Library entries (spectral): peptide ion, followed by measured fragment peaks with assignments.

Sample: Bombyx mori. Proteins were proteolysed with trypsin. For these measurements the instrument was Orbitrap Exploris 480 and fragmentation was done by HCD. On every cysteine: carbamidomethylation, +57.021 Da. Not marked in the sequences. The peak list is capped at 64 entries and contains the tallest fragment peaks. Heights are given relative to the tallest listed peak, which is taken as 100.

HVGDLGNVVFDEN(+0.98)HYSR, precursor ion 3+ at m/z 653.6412
693.337 / 100 [b7]
562.277 / 83 [y4]
601.407 / 75
175.120 / 64 [y1]
488.323 / 60
1068.449 / 59 [y8]
792.406 / 56 [b8]
874.470 / 54
973.539 / 54
272.174 / 44
738.468 / 42
873.469 / 41 [b9-H2O]
369.737 / 38
209.141 / 35 [a2]
174.056 / 34
972.538 / 34
173.130 / 33
332.164 / 28
396.154 / 26
806.349 / 26 [y6]
681.353 / 26
921.377 / 25 [y7]
378.144 / 23
677.306 / 23 [y5]
237.136 / 23 [b2]
579.291 / 23 [b6]
1167.518 / 22 [y9]
1067.463 / 21
239.115 / 21
479.192 / 20
201.125 / 19
333.162 / 18
1361.697 / 17
480.283 / 16
537.796 / 16
157.135 / 16
522.273 / 15 [b5]
764.413 / 15 [a8]
387.274 / 15
479.781 / 15
409.184 / 15 [b4]
891.479 / 15 [b9]
425.218 / 15 [y3]
1290.662 / 14
645.835 / 13
872.469 / 13
702.406 / 13
578.263 / 13
1189.613 / 13
185.130 / 12
497.202 / 12
959.559 / 12
288.205 / 12
730.889 / 11
958.561 / 11
251.151 / 11
537.295 / 11
159.093 / 11
461.184 / 11
676.319 / 10
290.151 / 10 [b6 2+]
680.853 / 10
271.179 / 10
350.149 / 10
Confidence in the match: confident

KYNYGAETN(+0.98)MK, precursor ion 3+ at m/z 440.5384
147.114 / 100 [y1]
267.118 / 95
426.249 / 84
278.156 / 71 [y2]
586.281 / 54
406.213 / 45 [b3]
393.183 / 41 [y3]
494.232 / 34 [y4]
389.186 / 28 [b3-NH3]
623.280 / 25 [y5]
310.179 / 24
222.096 / 24
749.344 / 22
569.270 / 19 [b4]
329.196 / 19
175.120 / 18
278.116 / 17 [int. YN]
626.297 / 17 [b5]
605.263 / 17 [y5-H2O]
295.112 / 16
616.417 / 16
361.190 / 14
262.630 / 13
388.200 / 13 [b3-H2O]
694.314 / 13 [y6]
579.264 / 10
173.094 / 10 [int. AE-CO]
198.125 / 10
181.098 / 10
171.078 / 10
146.061 / 10
292.166 / 10 [b2]
697.331 / 10 [b6]
409.223 / 9
609.273 / 9 [b5-NH3]
217.084 / 9 [int. TN(+0.98)]
751.338 / 9 [y7]
262.141 / 9
237.125 / 9
271.143 / 8
662.311 / 8
247.146 / 8
180.103 / 8
185.093 / 8
274.156 / 8 [b2-H2O]
291.183 / 8
335.138 / 7 [int. NYG]
717.470 / 7
213.627 / 7
201.089 / 7 [int. AE]
192.102 / 7
141.103 / 7
476.220 / 7 [y4-H2O]
233.094 / 7
552.249 / 7 [b4-NH3]
638.294 / 7
219.082 / 6
698.343 / 6
293.644 / 6
148.077 / 5
140.072 / 5
167.082 / 5
250.120 / 5 [int. YN-CO]
213.090 / 5
Confidence in the match: confident